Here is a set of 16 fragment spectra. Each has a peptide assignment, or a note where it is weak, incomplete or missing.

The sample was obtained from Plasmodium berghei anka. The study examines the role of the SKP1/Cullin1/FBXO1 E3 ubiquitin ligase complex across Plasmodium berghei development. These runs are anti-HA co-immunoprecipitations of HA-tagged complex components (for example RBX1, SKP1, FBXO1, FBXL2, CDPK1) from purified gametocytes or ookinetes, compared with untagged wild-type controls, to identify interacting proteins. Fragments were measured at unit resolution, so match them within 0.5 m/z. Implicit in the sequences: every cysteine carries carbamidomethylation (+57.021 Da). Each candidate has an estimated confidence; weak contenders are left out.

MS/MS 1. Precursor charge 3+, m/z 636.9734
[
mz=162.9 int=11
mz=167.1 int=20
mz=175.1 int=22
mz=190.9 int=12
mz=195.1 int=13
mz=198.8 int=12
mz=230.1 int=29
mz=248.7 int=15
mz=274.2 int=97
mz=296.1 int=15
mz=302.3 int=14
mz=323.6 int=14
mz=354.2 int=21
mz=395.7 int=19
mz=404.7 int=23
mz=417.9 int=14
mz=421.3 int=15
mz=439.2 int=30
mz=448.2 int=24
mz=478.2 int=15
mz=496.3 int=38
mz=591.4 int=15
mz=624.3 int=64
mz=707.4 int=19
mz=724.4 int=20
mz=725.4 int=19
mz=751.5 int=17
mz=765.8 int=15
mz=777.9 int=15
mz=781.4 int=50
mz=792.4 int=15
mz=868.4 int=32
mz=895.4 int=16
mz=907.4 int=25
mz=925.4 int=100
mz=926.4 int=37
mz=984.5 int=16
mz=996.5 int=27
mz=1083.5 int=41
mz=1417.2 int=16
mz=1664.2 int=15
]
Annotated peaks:
y3++: 175.1
y7++: 395.7
b7++: 439.2
b9++: 624.3
b11++: 724.4
Peptide call: NAHHRPYY(ph)KSLIDSK (50%); else NAHHRPY(ph)YKSLIDSK (40%)
The peaks do not settle the modification site.
Neutral mass: 1907.898 Da

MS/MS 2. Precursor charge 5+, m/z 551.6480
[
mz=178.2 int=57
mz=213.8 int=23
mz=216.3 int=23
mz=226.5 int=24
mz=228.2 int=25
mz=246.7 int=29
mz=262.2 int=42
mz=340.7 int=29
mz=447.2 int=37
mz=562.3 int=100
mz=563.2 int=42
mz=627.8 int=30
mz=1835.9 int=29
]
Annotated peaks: nothing assigned
Peptide call: no peptide assigned
Neutral mass: 2753.204 Da

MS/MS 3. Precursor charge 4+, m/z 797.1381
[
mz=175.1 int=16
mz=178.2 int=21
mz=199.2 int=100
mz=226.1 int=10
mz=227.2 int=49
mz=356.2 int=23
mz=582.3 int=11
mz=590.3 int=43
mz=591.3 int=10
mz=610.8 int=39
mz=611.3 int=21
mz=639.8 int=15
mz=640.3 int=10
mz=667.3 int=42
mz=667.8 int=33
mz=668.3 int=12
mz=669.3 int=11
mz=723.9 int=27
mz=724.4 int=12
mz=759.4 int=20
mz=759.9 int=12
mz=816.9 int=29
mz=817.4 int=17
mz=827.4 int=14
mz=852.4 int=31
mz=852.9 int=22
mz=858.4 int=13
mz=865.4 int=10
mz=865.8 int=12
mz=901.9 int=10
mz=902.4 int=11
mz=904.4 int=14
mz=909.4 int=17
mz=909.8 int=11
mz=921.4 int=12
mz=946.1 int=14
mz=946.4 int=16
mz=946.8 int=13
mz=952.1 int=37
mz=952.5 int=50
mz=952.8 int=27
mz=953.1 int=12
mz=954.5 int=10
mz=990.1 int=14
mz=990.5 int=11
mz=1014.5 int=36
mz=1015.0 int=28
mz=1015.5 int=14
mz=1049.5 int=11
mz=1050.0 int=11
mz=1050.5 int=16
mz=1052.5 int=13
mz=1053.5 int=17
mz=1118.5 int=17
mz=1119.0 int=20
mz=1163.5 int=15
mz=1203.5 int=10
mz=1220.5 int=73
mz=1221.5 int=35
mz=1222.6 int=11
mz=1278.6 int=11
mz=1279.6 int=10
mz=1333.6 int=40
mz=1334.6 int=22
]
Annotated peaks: nothing assigned
Peptide call: not identified
Neutral mass: 3184.523 Da

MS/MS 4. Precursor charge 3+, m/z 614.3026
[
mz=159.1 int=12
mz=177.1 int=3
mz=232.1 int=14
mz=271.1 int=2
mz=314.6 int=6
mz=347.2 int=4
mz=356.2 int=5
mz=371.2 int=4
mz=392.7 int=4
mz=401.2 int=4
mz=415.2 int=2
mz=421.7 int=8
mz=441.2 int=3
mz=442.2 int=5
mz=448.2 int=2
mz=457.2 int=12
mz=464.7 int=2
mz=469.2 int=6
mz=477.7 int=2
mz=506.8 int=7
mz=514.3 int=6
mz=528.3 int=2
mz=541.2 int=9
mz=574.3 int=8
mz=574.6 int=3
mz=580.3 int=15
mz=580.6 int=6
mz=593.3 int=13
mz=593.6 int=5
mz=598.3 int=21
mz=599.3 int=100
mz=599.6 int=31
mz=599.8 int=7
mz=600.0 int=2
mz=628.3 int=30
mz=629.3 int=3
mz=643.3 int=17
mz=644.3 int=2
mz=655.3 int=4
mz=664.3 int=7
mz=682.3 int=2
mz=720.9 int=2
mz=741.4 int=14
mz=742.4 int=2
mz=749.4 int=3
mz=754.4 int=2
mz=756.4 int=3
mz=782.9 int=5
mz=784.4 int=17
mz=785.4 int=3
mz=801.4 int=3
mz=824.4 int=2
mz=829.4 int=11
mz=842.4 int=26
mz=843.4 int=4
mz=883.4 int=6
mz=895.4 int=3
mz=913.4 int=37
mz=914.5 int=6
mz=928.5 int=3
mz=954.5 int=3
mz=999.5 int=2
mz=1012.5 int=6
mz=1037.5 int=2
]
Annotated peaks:
b2: 159.1
b9-H3PO4++: 415.2
b12-H3PO4++: 580.3
y11-H3PO4++: 599.6
b13-H3PO4++: 628.3
y14-H3PO4++: 749.4
y7-NH3: 784.4
y7-NH3 13C: 785.4
y7: 801.4
b9-H3PO4: 829.4
y15++: 842.4
Peptide call: GTSSIVSS(ph)KLTN(deam)PNINK (45%); else GTSSIVS(ph)SKLTN(deam)PNINK (40%); else GTSS(ph)IVSSKLTNPNIN(deam)K (5%)
The peaks do not settle the modification site.
Neutral mass: 1839.886 Da

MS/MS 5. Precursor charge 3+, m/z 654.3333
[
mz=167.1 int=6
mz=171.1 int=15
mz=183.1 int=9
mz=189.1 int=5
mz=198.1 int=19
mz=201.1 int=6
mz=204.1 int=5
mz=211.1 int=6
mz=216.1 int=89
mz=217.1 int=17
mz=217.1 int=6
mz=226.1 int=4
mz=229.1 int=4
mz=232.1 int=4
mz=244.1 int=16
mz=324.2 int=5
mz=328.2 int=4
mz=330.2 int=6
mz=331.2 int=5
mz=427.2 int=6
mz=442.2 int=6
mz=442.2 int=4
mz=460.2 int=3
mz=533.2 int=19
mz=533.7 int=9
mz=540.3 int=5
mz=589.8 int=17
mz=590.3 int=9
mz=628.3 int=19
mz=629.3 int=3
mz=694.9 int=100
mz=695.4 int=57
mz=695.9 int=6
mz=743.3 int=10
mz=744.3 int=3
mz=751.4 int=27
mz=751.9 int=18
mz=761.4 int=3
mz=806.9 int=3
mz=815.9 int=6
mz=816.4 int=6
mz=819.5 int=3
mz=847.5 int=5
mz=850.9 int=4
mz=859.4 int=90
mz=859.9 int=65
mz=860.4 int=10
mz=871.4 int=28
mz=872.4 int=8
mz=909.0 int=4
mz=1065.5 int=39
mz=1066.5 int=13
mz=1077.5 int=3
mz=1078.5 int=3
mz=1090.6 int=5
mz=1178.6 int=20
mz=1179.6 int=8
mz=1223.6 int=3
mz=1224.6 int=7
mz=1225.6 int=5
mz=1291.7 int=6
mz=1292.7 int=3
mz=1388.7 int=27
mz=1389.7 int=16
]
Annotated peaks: nothing assigned
Peptide call: no peptide assigned
Neutral mass: 1959.978 Da

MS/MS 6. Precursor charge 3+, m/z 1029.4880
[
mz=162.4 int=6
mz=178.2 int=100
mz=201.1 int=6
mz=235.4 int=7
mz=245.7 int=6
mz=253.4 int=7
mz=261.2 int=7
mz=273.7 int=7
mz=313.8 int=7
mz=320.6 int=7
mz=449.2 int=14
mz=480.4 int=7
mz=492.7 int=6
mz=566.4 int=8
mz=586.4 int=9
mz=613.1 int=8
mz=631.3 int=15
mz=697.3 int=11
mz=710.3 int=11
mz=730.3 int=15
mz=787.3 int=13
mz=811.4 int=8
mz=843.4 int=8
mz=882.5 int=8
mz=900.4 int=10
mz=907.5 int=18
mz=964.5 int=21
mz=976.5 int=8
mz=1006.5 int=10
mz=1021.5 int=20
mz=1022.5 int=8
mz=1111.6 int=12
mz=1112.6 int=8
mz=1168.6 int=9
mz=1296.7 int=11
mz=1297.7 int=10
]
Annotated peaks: nothing assigned
Peptide call: no confident match
Neutral mass: 3085.442 Da

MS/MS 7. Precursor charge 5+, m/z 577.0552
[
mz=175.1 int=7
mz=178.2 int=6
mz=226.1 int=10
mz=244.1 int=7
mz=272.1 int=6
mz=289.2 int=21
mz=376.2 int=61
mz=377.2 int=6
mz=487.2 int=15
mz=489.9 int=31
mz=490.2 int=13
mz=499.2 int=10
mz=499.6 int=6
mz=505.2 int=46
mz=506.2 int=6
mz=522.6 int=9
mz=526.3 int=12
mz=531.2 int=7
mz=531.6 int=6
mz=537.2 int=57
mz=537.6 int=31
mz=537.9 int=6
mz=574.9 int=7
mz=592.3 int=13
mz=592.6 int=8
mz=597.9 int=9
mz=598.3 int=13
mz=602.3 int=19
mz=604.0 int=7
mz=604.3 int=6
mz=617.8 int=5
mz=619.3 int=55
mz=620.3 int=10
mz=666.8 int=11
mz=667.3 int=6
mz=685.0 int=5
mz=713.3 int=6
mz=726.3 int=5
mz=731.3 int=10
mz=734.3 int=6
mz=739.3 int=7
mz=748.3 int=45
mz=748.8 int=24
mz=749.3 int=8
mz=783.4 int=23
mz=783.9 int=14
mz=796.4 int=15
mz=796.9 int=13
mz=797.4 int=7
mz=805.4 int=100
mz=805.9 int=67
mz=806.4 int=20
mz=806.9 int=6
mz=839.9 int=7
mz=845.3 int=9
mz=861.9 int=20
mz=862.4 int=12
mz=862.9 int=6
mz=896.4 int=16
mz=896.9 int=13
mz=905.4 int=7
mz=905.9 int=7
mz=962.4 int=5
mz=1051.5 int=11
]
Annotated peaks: nothing assigned
Peptide call: not identified
Neutral mass: 2880.240 Da

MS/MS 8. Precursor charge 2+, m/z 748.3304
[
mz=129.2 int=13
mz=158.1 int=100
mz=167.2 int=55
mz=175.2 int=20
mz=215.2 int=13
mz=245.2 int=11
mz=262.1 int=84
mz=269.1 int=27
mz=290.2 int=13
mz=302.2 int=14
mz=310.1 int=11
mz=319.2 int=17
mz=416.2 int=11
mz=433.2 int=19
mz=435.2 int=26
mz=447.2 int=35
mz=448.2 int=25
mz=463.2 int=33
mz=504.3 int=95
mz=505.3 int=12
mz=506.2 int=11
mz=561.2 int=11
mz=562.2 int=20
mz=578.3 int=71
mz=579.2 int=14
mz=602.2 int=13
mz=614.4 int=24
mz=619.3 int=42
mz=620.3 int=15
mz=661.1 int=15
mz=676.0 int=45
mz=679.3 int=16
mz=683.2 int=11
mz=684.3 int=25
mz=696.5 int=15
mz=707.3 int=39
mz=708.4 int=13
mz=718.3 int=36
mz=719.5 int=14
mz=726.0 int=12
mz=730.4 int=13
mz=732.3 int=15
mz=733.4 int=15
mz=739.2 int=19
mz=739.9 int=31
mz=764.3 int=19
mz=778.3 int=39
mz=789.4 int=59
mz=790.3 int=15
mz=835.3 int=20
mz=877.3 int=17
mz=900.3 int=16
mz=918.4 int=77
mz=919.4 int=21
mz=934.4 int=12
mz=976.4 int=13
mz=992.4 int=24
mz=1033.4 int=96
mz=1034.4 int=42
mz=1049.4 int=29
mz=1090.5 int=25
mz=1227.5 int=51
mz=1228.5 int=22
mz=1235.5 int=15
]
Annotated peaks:
a1: 129.2
y1-NH3: 158.1
y1: 175.2
y2-NH3: 245.2
y2: 262.1
b2-NH3: 269.1
y3-NH3: 302.2
y3: 319.2
y4: 447.2
y5: 504.3
y5 13C: 505.3
prec-H2O++: 739.2
y8: 790.3
b9: 992.4
b10: 1049.4
Peptide call: REGPVS(ph)NTAGQGSR (85%)
PTMs: phosphorylation on S6
Neutral mass: 1494.646 Da
Residues whose order the peaks leave open: R1-S6, N7-A9

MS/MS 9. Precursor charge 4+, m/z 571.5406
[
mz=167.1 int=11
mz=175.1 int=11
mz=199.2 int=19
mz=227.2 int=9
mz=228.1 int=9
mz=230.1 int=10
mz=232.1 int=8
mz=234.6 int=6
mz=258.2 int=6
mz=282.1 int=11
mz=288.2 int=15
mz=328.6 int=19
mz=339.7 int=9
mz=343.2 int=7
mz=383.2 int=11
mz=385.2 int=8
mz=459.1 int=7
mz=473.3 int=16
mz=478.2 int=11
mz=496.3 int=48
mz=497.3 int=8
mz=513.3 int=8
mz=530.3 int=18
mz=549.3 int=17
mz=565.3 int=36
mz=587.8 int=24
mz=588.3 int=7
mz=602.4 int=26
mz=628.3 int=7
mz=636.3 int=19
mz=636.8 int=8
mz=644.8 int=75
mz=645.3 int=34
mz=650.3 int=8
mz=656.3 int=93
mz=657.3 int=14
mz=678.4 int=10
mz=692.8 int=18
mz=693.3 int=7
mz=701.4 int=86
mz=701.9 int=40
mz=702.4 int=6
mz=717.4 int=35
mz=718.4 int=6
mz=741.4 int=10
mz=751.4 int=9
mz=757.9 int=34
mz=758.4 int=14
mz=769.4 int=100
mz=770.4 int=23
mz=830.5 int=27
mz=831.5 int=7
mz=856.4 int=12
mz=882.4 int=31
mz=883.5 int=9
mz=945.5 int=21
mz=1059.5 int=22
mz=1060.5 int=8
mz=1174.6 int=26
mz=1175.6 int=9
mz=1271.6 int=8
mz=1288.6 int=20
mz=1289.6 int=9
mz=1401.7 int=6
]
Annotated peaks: nothing assigned
Peptide call: unknown
Neutral mass: 2282.133 Da

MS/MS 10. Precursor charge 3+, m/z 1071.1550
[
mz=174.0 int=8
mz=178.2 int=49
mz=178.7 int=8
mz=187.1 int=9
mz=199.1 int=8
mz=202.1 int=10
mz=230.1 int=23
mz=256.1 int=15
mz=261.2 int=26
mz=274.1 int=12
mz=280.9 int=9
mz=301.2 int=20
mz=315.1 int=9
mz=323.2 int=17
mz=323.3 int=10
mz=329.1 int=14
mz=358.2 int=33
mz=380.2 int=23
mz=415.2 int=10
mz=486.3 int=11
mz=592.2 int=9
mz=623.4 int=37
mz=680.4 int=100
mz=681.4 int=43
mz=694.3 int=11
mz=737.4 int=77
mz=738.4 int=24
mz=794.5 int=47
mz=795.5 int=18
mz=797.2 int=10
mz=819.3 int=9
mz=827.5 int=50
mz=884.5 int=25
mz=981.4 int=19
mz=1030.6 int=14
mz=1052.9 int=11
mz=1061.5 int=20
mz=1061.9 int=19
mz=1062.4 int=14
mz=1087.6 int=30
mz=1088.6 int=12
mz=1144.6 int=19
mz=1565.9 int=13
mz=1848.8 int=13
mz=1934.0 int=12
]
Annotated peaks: nothing assigned
Peptide call: no peptide assigned
Neutral mass: 3210.443 Da

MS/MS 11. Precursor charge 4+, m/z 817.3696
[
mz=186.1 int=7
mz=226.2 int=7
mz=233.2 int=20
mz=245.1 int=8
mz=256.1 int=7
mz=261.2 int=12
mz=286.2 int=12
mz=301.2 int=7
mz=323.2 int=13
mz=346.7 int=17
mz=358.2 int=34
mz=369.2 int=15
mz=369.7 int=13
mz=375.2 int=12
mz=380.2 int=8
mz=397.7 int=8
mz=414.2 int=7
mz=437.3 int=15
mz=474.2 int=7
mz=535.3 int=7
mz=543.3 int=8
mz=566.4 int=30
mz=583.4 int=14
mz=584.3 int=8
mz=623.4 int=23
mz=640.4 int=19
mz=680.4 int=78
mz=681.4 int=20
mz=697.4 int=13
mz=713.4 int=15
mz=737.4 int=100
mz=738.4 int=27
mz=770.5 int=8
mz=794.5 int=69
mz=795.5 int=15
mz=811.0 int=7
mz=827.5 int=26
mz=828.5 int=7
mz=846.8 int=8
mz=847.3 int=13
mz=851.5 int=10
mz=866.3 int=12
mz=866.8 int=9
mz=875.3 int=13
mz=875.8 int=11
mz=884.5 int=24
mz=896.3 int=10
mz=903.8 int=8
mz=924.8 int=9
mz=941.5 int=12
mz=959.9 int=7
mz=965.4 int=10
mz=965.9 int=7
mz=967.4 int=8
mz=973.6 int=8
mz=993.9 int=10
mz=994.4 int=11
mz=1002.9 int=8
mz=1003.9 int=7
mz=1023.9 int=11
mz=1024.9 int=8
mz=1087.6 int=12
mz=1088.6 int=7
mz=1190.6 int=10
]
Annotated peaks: nothing assigned
Peptide call: no peptide assigned
Neutral mass: 3265.449 Da

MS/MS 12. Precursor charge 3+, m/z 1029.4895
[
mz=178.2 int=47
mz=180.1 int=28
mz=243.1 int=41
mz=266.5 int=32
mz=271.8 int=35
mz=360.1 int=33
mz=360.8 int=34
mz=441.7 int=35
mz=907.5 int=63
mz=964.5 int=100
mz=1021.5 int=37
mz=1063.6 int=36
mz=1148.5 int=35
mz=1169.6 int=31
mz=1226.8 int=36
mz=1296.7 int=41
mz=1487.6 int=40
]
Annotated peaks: nothing assigned
Peptide call: none found
Neutral mass: 3085.447 Da

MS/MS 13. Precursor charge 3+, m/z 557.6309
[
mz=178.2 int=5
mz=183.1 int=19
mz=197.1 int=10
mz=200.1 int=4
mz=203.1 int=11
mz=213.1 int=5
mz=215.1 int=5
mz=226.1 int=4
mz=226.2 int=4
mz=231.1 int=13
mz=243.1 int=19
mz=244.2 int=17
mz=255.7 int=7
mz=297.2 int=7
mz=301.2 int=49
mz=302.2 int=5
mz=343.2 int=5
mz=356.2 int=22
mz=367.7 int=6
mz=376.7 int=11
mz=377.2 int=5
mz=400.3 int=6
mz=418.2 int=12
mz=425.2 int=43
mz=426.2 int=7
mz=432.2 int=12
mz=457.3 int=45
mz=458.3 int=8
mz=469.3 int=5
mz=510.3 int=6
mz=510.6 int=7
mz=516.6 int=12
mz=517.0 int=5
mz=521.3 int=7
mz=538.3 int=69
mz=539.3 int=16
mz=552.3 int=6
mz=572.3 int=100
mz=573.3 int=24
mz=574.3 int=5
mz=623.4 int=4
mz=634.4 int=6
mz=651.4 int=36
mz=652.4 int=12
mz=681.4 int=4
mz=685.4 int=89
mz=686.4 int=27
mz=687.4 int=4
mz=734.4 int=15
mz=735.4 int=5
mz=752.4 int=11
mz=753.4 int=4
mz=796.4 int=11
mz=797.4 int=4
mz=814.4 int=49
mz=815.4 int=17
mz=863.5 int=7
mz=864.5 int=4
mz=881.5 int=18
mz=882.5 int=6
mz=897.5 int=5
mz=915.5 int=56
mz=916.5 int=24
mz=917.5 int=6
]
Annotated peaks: nothing assigned
Peptide call: no reliable match
Neutral mass: 1669.871 Da

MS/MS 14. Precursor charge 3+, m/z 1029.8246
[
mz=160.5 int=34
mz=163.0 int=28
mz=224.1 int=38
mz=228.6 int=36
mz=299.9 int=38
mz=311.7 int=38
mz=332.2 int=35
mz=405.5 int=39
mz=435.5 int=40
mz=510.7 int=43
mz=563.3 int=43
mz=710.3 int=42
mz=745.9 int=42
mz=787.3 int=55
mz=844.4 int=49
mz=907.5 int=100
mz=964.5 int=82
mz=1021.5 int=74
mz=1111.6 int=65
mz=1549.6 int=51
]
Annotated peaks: nothing assigned
Peptide call: unidentified
Neutral mass: 3086.452 Da

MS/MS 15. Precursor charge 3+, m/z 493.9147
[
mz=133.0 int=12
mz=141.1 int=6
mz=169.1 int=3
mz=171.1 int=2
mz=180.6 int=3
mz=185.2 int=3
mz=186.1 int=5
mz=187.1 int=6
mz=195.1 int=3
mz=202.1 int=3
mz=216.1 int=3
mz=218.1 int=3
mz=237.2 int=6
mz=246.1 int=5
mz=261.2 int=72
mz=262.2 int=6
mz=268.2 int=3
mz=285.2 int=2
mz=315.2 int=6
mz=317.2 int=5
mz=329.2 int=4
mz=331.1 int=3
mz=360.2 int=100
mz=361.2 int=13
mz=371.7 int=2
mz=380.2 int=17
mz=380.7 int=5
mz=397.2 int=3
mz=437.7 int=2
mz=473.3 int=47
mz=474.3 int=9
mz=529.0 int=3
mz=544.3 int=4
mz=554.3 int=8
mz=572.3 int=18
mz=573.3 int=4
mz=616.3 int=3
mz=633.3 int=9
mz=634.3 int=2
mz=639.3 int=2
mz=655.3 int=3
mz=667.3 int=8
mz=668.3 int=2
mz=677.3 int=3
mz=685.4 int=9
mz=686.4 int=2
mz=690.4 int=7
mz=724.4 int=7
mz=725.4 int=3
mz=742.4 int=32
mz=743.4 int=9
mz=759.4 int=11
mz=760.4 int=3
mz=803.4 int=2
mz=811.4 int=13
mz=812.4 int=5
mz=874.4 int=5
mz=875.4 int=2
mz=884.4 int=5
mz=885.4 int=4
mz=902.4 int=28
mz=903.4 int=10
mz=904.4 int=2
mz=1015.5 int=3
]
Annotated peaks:
b2-H2O: 169.1
b2: 187.1
b5++: 237.2
b3: 315.2
b8++: 371.7
b5: 473.3
b5 13C: 474.3
b6-H2O: 554.3
b6: 572.3
b6 13C: 573.3
b7: 685.4
b7 13C: 686.4
b8-H2O: 724.4
b8: 742.4
b8 13C: 743.4
Peptide call: VSKSAVLGGYQY(ph)K (55%); else VSKSAVLGGY(ph)QYK (45%)
The peaks do not settle the modification site.
Neutral mass: 1478.722 Da

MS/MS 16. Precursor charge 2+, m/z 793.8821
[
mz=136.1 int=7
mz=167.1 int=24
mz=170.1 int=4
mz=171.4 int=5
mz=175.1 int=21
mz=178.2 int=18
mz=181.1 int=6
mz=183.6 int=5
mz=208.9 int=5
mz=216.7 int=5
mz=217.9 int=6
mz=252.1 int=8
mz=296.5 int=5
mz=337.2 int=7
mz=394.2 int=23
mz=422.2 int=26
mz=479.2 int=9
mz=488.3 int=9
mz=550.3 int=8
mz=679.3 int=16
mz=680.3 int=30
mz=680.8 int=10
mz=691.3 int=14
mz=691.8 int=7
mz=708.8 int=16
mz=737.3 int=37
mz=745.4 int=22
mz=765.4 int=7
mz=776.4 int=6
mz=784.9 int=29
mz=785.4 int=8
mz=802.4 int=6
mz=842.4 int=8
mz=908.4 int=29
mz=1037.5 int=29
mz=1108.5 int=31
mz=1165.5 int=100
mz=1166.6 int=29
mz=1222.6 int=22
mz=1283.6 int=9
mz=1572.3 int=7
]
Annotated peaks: nothing assigned
Peptide call: unidentified
Neutral mass: 1585.750 Da